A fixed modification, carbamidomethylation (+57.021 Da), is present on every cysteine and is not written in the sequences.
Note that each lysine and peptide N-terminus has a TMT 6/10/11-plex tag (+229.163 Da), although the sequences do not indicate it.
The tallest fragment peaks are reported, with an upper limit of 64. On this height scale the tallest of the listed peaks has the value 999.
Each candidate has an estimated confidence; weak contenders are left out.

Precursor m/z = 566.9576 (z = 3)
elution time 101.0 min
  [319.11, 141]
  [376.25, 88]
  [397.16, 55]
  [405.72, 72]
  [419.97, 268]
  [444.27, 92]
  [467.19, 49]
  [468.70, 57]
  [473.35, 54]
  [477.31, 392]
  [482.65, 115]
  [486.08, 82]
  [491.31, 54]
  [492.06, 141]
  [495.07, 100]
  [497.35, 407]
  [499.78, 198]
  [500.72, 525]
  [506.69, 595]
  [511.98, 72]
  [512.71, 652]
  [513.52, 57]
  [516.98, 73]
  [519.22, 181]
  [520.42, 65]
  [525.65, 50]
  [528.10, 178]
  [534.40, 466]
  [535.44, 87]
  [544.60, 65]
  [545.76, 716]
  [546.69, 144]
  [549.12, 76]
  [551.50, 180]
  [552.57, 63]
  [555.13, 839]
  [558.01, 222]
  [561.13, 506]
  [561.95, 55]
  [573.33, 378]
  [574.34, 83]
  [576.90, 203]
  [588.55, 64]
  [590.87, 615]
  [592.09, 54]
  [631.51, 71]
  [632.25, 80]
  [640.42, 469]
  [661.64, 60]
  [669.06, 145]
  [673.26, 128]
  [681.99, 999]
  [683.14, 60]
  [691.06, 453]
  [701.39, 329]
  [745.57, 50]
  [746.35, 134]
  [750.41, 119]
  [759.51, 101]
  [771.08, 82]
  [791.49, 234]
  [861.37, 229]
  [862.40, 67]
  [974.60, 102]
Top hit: TLEQHDNIVTHY
Probability correct: 0.99
Modified residues: only the fixed ones
Error: -3.9 ppm
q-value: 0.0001
Protein match: General vesicular transport factor p115 (Uso1, P41542)
Organism: Rattus norvegicus
Cleavage: one end was not made by the enzyme
Order not shown by the fragments: T1-L2
Assignments: y_2 (319.11) | y_9^3 (376.25) | b_5^2 or y_3 (419.97) | b_2 (444.27) | b_6^2 (477.31) | y_8^2 (499.78) | b_11^3 (506.69) | y_4 (519.22) | y_4+i (520.42) | b_7^2 (534.40) | precursor-H2O^3 (561.13) | b_3 (573.33) | b_3+i (574.34) | b_8^2 (590.87) | y_5 (632.25) | b_9^2 (640.42) | b_10-H2O^2 (681.99) | b_10^2 (691.06) | b_4 (701.39) | y_6 (746.35) | b_11-H2O^2 (750.41) | b_11^2 (759.51) | y_7 (861.37) | y_7+i (862.40)

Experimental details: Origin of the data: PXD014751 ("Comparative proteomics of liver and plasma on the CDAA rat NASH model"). The sample comes from Rattus norvegicus. The sample: strain: Han Wistar (RjHan:WI); time: 12 weeks on diet; diet: CDAA and CSAA animals mixed in one TMT plex. Proteins were cut into peptides with trypsin. Tandem mass spectra were obtained on Orbitrap Fusion Lumos by means of CID fragmentation. Low-resolution MS/MS; allow 0.5 m/z on fragment masses.